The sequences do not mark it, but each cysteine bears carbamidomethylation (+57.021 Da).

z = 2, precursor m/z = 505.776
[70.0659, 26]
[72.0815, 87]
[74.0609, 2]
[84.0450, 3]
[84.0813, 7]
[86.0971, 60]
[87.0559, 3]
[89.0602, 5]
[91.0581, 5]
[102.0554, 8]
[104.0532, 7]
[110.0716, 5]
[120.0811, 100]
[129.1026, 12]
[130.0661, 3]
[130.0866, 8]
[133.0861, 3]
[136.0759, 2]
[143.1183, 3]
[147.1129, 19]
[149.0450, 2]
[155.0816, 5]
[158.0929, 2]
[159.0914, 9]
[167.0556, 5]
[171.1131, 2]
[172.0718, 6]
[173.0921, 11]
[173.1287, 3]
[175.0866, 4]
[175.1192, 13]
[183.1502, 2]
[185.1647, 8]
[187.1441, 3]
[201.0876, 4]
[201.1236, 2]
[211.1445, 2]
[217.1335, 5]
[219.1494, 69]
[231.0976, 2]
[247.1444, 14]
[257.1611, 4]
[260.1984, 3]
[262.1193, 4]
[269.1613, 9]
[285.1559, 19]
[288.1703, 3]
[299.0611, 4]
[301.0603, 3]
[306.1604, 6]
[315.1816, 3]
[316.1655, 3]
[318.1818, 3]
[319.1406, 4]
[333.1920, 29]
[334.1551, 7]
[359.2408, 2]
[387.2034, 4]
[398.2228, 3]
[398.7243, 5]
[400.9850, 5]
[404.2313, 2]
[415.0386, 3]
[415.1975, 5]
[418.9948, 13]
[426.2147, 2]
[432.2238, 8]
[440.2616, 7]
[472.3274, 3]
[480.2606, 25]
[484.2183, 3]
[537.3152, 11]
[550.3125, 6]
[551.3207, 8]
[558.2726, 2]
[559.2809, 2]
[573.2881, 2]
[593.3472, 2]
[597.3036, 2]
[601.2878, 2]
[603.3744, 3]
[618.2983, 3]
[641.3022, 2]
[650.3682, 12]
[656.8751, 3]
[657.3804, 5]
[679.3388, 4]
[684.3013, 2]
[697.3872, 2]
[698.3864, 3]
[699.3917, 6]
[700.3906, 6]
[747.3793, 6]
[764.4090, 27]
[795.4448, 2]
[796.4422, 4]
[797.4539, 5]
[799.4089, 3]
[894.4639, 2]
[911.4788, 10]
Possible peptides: {"VFNGIFWK": 0.99}
Modifications: none
Molecular formula: C52H71N11O10
Calculated monoisotopic mass: 1009.5385 Da
Share of listed intensity explained: 64%
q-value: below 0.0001
Protein match: Pyrroline-5-carboxylate reductase catalytic N-terminal domain-containing protein (FRAAL3018, Q0RLE2)
Species: Frankia alni
Order not shown by the fragments: none
Labelled peaks: imm. F = 120.0811, imm. V = 72.0815, a2 = 219.1494, imm. L/I = 86.0971, y2 = 333.1920, y6 = 764.4090, y3 = 480.2606, NGI internal = 285.1559, y1 = 147.1129, b2 = 247.1444, y1-18 = 129.1026, y5 = 650.3682, y7 = 911.4788, imm. W = 159.0914, FNGI internal = 432.2238, y1-17 = 130.0866, FW internal = 334.1551, imm. K-17 = 84.0813, y6-17 = 747.3793, FW-28 internal = 306.1604, NG internal = 172.0718, FNG internal = 319.1406, FN internal = 262.1193, GI-28 internal = 143.1183, imm. N = 87.0559, GIF internal = 318.1818, y2-17 = 316.1655, y2-18 = 315.1816, GI internal = 171.1131, y4 = 593.3472

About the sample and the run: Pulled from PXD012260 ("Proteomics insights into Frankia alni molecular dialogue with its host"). This one is from Frankia alni ACN14a. Recorded for this sample: strain: ACN14a. For digestion, trypsin was used. Recorded on Q Exactive.